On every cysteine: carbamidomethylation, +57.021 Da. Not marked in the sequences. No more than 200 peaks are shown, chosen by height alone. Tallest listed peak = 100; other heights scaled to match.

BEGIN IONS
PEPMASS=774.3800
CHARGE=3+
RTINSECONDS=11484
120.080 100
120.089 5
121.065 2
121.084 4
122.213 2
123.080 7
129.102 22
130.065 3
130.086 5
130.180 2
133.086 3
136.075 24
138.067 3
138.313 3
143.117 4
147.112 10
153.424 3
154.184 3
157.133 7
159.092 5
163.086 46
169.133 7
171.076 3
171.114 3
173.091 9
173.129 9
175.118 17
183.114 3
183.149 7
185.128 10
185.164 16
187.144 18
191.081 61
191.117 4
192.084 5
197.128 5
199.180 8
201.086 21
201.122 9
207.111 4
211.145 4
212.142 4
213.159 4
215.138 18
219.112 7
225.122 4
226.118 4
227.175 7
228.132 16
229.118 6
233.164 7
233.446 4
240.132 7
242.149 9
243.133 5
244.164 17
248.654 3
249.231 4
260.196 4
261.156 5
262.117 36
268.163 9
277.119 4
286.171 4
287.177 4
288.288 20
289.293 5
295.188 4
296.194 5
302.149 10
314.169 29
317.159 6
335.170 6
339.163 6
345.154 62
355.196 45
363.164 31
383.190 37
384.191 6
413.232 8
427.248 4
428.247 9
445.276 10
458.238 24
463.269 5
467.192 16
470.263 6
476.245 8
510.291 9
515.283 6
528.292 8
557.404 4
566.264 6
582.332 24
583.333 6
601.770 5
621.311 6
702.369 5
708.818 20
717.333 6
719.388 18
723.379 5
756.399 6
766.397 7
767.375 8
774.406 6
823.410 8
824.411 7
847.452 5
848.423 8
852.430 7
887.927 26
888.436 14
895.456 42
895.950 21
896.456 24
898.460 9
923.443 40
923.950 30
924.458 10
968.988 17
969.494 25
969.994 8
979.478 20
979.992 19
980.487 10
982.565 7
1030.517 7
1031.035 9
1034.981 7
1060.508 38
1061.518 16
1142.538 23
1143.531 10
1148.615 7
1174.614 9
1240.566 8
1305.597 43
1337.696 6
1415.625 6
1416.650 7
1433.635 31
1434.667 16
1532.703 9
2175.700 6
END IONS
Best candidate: [Carbamyl]-FATLAELVQYYMEHHGQLK
Probability: 99%
Mods: carbamylation on the N-terminus | Molecular formula: C106H157N27O30S | Monoisotopic mass: 2320.1310 Da | Intensity explained: 57% | Bond coverage: 17 of 18 | Species: Homo sapiens | Order not shown by the fragments: G16-Q17
Ion assignments: imm(F) at 120.08, b3-H2O+ at 345.15, b1+ at 191.08, a1+ at 163.09, y10+ at 1305.60, y15++ at 923.44, b2+ at 262.12, b3+ at 363.16, y11+ at 1433.64, y15++ 13C at 923.95, internal LAE at 314.17, y14++ at 887.93, b4-H2O+ at 458.24, y5+ at 582.33, imm(Y) at 136.08, y9+ at 1142.54, y1-H2O+ at 129.10, internal AE at 201.09, y8+ at 979.48, y11-NH3++ at 708.82, y16++ at 979.99, y6+ at 719.39, internal TL at 215.14, internal TL-CO at 187.14, internal LV-CO at 185.16, internal VQ at 228.13, y14++ 13C at 888.44, y1+ at 147.11, internal LA at 185.13, y16++ 13C at 980.49, y4+ at 445.28, y15++ 13C2 at 924.46, internal QL at 242.15, internal AT at 173.09, y4-NH3+ at 428.25, y12+ at 1532.70, b4+ at 476.25, y7+ at 848.42, y13++ at 823.41, y17++ at 1030.52, internal LA-CO at 157.13, y11-NH3+ at 1416.65, y5+ 13C at 583.33, y11++ at 717.33, y11-H2O+ at 1415.63, a3+ at 335.17, internal EL at 243.13, internal TL-H2O at 197.13, y6-NH3+ at 702.37, y1-NH3+ at 130.09, b1+ 13C at 192.08, internal LV at 213.16, imm(F) 13C at 121.08, internal EL-H2O at 225.12, y2+ at 260.20

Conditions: The sample was sourced from Homo sapiens. Sample conditions: run type: fraction series; strain: HEK293; material: cells; dose: 1 mg peptide; fraction: 03. The peptides come from proteins digested with trypsin. Fragmentation: HCD.